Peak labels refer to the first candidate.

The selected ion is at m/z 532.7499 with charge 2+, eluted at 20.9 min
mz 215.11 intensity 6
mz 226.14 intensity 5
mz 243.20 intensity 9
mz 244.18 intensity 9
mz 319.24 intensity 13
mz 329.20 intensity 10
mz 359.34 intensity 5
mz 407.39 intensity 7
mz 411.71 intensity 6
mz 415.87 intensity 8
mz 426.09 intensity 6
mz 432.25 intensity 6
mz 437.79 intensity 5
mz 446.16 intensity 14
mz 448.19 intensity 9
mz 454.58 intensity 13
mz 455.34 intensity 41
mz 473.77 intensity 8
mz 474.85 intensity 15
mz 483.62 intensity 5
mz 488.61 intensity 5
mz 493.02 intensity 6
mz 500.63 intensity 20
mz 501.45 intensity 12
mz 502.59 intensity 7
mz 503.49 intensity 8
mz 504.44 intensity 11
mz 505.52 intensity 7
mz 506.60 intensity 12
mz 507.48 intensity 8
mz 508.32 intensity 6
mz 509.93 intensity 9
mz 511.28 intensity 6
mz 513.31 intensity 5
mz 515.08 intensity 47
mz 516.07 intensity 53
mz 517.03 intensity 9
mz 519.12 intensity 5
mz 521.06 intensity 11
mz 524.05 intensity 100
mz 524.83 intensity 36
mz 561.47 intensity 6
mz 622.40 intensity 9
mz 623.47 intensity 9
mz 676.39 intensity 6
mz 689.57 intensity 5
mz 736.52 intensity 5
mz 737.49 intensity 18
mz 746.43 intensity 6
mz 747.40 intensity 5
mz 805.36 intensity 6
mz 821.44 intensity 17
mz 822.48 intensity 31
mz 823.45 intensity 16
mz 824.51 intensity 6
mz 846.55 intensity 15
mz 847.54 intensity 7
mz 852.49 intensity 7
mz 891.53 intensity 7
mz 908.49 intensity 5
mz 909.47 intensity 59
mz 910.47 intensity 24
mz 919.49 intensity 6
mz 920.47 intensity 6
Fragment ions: 244.18 = y2 | 359.34 = y3 | 561.47 = y5 | 676.39 = y6 | 846.55 = y8 | 504.44 = b5 | 821.44 = b8 | 524.05 = prec-H2O++ | 847.54 = y8 isotope
Candidates, best first:
- AM[Oxidation]GIDTTDPK - 95%
Bond coverage: 5 of 9; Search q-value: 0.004; Precursor neutral mass: 1063.485 Da; Stretches of unproven order: A1-M2, G3-I4, P9-K10

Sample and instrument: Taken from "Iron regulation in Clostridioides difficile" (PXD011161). Species of origin: Clostridioides difficile 050-P50-2011. Enzyme: trypsin. Precursors were fragmented using CID; instrument: LTQ Orbitrap Elite. MS2 resolution: low (0.5 m/z tolerance).